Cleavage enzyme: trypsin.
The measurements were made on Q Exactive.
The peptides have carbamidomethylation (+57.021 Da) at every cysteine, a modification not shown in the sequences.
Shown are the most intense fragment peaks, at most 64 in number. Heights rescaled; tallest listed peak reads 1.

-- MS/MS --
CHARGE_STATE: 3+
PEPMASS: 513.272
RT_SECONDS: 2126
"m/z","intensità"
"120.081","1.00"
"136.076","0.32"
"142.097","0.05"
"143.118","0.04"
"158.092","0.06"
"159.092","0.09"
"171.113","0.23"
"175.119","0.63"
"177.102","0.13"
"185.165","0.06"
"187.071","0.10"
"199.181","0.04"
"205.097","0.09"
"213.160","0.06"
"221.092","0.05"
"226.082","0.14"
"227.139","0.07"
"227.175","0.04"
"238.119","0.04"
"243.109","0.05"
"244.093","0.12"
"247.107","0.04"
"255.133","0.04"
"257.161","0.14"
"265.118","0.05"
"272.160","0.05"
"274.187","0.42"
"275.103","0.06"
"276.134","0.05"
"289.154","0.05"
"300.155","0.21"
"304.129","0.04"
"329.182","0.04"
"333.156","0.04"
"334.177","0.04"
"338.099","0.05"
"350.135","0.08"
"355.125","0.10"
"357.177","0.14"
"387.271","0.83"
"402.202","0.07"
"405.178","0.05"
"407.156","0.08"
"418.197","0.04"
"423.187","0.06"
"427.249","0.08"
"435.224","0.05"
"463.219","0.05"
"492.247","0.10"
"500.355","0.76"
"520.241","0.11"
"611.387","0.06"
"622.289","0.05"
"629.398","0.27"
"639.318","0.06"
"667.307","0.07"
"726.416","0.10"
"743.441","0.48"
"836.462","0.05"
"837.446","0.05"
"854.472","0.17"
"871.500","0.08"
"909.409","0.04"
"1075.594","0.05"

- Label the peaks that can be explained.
  175.119 is y1 +R, 274.187 is y2 +V, 387.271 is y3 +I, 500.355 is y4 +L, 629.398 is y5 +E, 743.441 is y6 +N, 871.500 is y7 +Q, 1075.594 is y9 +GF, 171.113 is b2 +LG, 300.155 is b3 +E, 463.219 is b4 +Y, 520.241 is b5 +G, 667.307 is b6 +F, 909.409 is b8 +QN, 158.092 is y1-NH3, 257.161 is y2-NH3, 611.387 is y5-H2O, 726.416 is y6-NH3, 854.472 is y7-NH3, 427.249 is y7-H2O^2, 143.118 is a2, 272.160 is a3, 435.224 is a4, 492.247 is a5, 639.318 is a6, 177.102 is internal-GF-CO, 185.165 is internal-IV-CO, 187.071 is internal-GE, 199.181 is internal-LI-CO, 205.097 is internal-GF, 213.160 is internal-IV, 221.092 is internal-YG, 226.082 is internal-NE-H2O, 227.175 is internal-LI, 243.109 is internal-QN, 244.093 is internal-NE, 276.134 is internal-FQ, 333.156 is internal-GFQ, 350.135 is internal-GEY, 357.177 is internal-NEL, 407.156 is internal-GEYG, 120.081 is immonium F, 136.076 is immonium Y

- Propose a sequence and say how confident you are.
  1. LGEYGFQNELIVR: firm

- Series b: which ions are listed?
  b2, b3, b4, b5, b6 and b8.

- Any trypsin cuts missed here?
  None were missed.

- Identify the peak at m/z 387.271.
  You are looking at y3 at m/z 387.271, which corresponds to the last 3 residues (IVR), charge 1+.